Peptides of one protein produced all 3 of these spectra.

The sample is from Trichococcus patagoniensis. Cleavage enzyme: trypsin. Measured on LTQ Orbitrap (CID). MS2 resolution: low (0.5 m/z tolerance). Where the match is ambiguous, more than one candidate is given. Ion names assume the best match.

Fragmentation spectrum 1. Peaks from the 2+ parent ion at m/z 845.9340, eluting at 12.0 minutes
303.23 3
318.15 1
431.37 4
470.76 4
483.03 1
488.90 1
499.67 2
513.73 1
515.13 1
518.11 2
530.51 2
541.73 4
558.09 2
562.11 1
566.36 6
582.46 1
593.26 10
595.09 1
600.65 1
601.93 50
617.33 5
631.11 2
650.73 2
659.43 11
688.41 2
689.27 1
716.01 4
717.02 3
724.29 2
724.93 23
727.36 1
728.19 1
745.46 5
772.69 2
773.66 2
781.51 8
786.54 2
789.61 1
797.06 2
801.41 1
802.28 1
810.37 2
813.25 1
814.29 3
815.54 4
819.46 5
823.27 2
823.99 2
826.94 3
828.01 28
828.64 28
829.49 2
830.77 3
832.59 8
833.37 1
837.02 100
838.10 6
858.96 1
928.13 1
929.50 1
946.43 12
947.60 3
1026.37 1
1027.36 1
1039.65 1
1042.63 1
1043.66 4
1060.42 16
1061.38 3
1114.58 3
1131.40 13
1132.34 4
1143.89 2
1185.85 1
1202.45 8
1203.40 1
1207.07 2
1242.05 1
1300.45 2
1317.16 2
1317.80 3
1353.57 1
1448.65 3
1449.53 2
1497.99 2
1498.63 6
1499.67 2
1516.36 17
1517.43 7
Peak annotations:
y2: 303.23
y3: 431.37
y5: 617.33
y6: 688.41
y7: 745.46
y8: 832.59
y10: 1060.42
y11: 1131.40
y11++: 566.36
y12: 1202.45
y12++: 601.93
y13: 1317.80
y13++: 659.43
y14: 1448.65
y14++: 724.93
y15++: 781.51
b6: 631.11
y8-H2O: 814.29
y8-NH3: 815.54
y11-NH3: 1114.58
b15-H2O: 1498.63
y12-H2O++ or y12-NH3++: 593.26
y9 or b9: 946.43
precursor-H2O++: 837.02
y6 M+1: 689.27
y10 M+1: 1061.38
y11 M+1: 1132.34
y12 M+1: 1203.40
y14 M+1: 1449.53
Peptide call: EIMDAANNSGASVKKR, probability 99%

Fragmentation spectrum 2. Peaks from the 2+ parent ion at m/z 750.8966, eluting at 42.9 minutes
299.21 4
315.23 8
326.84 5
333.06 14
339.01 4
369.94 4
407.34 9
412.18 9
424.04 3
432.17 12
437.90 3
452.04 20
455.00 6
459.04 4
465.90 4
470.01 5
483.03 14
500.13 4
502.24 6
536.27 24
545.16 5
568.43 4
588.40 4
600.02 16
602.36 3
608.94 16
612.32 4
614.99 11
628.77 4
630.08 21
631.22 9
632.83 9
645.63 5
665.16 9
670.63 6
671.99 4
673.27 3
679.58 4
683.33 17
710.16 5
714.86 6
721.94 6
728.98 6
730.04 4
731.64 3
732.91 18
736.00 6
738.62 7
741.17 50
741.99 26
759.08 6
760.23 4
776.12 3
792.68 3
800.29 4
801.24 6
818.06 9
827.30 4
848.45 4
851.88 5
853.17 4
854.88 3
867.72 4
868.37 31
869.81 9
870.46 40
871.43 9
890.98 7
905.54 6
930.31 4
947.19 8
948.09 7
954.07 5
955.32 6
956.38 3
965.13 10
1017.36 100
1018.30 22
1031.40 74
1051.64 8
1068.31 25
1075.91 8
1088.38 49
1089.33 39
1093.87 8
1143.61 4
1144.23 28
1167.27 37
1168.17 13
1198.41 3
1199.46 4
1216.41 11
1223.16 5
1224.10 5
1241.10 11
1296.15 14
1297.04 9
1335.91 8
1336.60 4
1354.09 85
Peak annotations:
y3: 407.34
y4: 536.27
y5: 683.33
y7: 868.37
y8: 1031.40
b8-H2O: 800.29
b12-H2O: 1336.60
Peptide call: AATILYNAFEM(+15.99)IK, probability 99%

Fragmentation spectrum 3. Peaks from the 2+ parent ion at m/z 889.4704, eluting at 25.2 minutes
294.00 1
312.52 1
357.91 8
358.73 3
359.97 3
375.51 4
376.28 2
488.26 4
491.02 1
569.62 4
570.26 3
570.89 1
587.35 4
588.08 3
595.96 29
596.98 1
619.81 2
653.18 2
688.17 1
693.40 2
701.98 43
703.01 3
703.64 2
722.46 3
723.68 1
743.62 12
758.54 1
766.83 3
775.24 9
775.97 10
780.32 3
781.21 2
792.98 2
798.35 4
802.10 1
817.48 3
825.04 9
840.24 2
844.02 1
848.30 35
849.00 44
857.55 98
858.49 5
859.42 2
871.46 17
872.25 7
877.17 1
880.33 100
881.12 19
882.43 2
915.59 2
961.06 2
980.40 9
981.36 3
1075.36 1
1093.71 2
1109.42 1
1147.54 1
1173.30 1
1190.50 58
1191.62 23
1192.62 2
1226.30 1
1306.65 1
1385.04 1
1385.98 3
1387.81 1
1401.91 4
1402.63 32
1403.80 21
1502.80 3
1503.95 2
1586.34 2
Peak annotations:
y4: 488.26
y7: 817.48
y8: 980.40
y10: 1190.50
y10++: 595.96
y11++: 653.18
y12: 1402.63
y12++: 701.98
y13++: 775.24
y14++: 825.04
b5: 588.08
b7: 798.35
b13: 1502.80
b5-H2O: 570.26
b7-H2O: 780.32
precursor-H2O++: 880.33
y8 M+1: 981.36
y10 M+1: 1191.62
y12 M+1: 1403.80
b13 M+1: 1503.95
Peptide call: EVM(+15.99)PDPIYNSKLVTR, probability 99%

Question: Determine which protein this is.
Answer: Small ribosomal subunit protein uS7 (rpsG, A0A2T5IPA7).

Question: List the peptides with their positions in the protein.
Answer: EVMPDPIYNSKLVTR (11-25), AATILYNAFEMIK (39-51), EIMDAANNSGASVKKR (123-138).

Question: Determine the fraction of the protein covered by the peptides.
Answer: The coverage comes to 44 of 156 residues, or 28%.